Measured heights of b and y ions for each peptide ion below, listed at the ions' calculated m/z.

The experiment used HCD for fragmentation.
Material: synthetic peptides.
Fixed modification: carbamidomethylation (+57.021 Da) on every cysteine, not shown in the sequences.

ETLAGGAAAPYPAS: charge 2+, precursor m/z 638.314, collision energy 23
534.256 : 100 [y5]
600.299 : 90 [b7]
861.410 : 76 [y10]
231.098 : 71 [b2]
274.140 : 57 [y3]
742.373 : 53 [b9]
177.087 : 36 [y2]
839.426 : 34 [b10]
676.330 : 24 [y7]
747.367 : 22 [y8]
529.262 : 20 [b6]
605.293 : 20 [y6]
472.240 : 19 [b5]
932.447 : 19 [y11]
344.182 : 15 [b3]
804.389 : 15 [y9]
106.050 : 13 [y1]
1002.489 : 13 [b11]
415.219 : 9 [b4]
671.336 : 5 [b8]
437.203 : 2 [y4]

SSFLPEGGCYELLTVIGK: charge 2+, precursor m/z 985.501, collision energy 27
768.392 : 100 [y14++]
1535.777 : 73 [y14]
322.140 : 35 [b3]
824.934 : 16 [y15++]
1309.682 : 12 [y12]
435.224 : 10 [b4]
204.134 : 8 [y2]
317.218 : 7 [y3]
517.334 : 6 [y5]
1252.661 : 6 [y11]
1438.725 : 4 [y13]
416.287 : 3 [y4]
630.419 : 3 [y6]
743.503 : 3 [y7]
1035.609 : 3 [y9]
1195.639 : 3 [y10]

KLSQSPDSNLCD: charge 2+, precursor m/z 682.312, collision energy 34
294.075 : 100 [y2]
957.464 : 29 [b9]
1070.548 : 17 [b10]
544.309 : 12 [b5]
756.389 : 9 [b7]
535.777 : 8 [b10++]
134.045 : 6 [y1]
242.186 : 6 [b2]
843.421 : 6 [b8]
407.159 : 5 [y3]
457.277 : 5 [b4]
329.218 : 4 [b3]
820.314 : 3 [y7]
479.235 : 2 [b9++]
378.698 : 1 [b7++]

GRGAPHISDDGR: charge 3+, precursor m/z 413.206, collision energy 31
549.226 : 100 [y5]
288.654 : 86 [b6++]
232.140 : 64 [y2]
576.300 : 56 [b6]
662.310 : 53 [y6]
347.167 : 33 [y3]
342.188 : 30 [b4]
439.241 : 25 [b5]
220.124 : 22 [b5++]
462.194 : 11 [y4]
345.196 : 7 [b7++]
175.119 : 6 [y1]
388.712 : 5 [b8++]
503.739 : 5 [b10++]
799.369 : 4 [y7]
446.225 : 3 [b9++]
448.715 : 3 [y8++]
214.130 : 2 [b2]
271.151 : 2 [b3]
400.188 : 2 [y7++]
512.744 : 2 [y10++]

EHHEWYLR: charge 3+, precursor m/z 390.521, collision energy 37
175.119 : 100 [y1]
451.266 : 77 [y3]
288.203 : 69 [y2]
267.109 : 39 [b2]
637.346 : 18 [y4]
404.168 : 16 [b3]
766.388 : 9 [y5]
903.447 : 3 [y6]
533.210 : 2 [b4]

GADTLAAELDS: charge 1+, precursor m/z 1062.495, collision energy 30
529.262 : 100 [b6]
345.140 : 66 [b4]
458.225 : 66 [b5]
600.299 : 55 [b7]
729.341 : 44 [b8]
244.093 : 24 [b3]
221.077 : 14 [y2]
334.161 : 14 [y3]
842.425 : 12 [b9]

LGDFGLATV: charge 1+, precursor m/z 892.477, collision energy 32
490.230 : 100 [b5]
286.140 : 58 [b3]
603.314 : 42 [b6]
674.351 : 28 [b7]
219.134 : 22 [y2]
433.208 : 18 [b4]
171.113 : 13 [b2]
775.398 : 11 [b8]
290.171 : 6 [y3]
460.277 : 4 [y5]
607.345 : 4 [y6]

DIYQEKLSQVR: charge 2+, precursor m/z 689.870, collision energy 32
575.814 : 100 [y9++]
602.362 : 59 [y5]
859.500 : 58 [y7]
489.278 : 55 [y4]
730.457 : 50 [y6]
229.118 : 45 [b2]
987.558 : 36 [y8]
175.119 : 24 [y1]
1150.621 : 20 [y9]
392.182 : 19 [b3]
632.356 : 17 [y10++]
494.283 : 16 [y8++]
274.187 : 9 [y2]
402.246 : 9 [y3]
520.240 : 7 [b4]
649.283 : 7 [b5]
890.462 : 5 [b7]
365.732 : 3 [y6++]
430.253 : 3 [y7++]
977.494 : 1 [b8]

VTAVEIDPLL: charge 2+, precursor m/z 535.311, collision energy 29
728.383 : 100 [b7]
132.102 : 87 [y1]
342.239 : 50 [y3]
201.123 : 44 [b2]
457.266 : 26 [y4]
500.271 : 24 [b5]
613.356 : 24 [b6]
245.186 : 23 [y2]
272.160 : 19 [b3]
825.435 : 17 [b8]
371.229 : 16 [b4]
938.519 : 14 [b9]

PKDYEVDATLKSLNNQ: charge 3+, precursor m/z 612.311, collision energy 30
147.076 : 100 [y1]
424.195 : 41 [b7++]
787.907 : 39 [b14++]
732.356 : 37 [b6]
633.288 : 33 [b5]
261.119 : 30 [y2]
226.155 : 27 [b2]
703.373 : 26 [y6]
847.383 : 26 [b7]
918.420 : 22 [b8]
844.928 : 21 [b15++]
730.885 : 19 [b13++]
1019.468 : 17 [b9]
366.682 : 16 [b6++]
816.457 : 16 [y7]
341.182 : 15 [b3]
1132.552 : 12 [b10]
674.343 : 11 [b12++]
375.162 : 10 [y3]
917.505 : 10 [y8]
459.714 : 8 [b8++]
510.238 : 8 [b9++]
504.245 : 6 [b4]
630.827 : 6 [b11++]
317.148 : 5 [b5++]
488.246 : 3 [y4]
566.780 : 3 [b10++]
805.389 : 3 [y14++]
988.542 : 3 [y9]
1103.569 : 3 [y10]
666.344 : 2 [y12++]
1260.647 : 2 [b11]

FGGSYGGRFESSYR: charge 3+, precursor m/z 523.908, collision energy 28
711.823 : 100 [y13++]
683.313 : 54 [y12++]
611.286 : 19 [y10++]
529.754 : 17 [y9++]
205.097 : 12 [b2]
654.802 : 12 [y11++]
262.119 : 3 [b3]
175.119 : 2 [y1]
501.244 : 2 [y8++]
512.246 : 2 [y4]
349.151 : 1 [b4]

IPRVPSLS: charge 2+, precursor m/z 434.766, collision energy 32
650.398 : 100 [b6]
755.441 : 88 [y7]
106.050 : 37 [y1]
763.482 : 22 [b7]
466.314 : 16 [b4]
219.134 : 11 [y2]
325.703 : 11 [b6++]
367.245 : 11 [b3]
658.388 : 11 [y6]
502.287 : 9 [y5]
378.224 : 4 [y7++]
403.219 : 4 [y4]
282.187 : 2 [b5++]

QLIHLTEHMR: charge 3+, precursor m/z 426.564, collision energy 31
673.309 : 100 [y5]
462.229 : 92 [y7++]
443.218 : 58 [y3]
786.393 : 58 [y6]
572.261 : 46 [y4]
306.159 : 43 [y2]
175.119 : 30 [y1]
222.113 : 30 [y3++]
393.700 : 27 [y6++]
337.158 : 21 [y5++]
518.771 : 15 [y8++]
923.452 : 7 [y7]
242.150 : 4 [b2]
286.634 : 2 [y4++]
575.313 : 2 [y9++]

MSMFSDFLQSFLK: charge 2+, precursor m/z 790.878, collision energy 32
1084.567 : 100 [y9]
219.080 : 94 [b2]
1231.636 : 76 [y10]
147.113 : 69 [y1]
260.197 : 68 [y2]
997.535 : 63 [y8]
494.297 : 58 [y4]
350.120 : 45 [b3]
622.356 : 40 [y5]
735.440 : 40 [y6]
882.508 : 40 [y7]
407.265 : 35 [y3]
1362.676 : 16 [y11]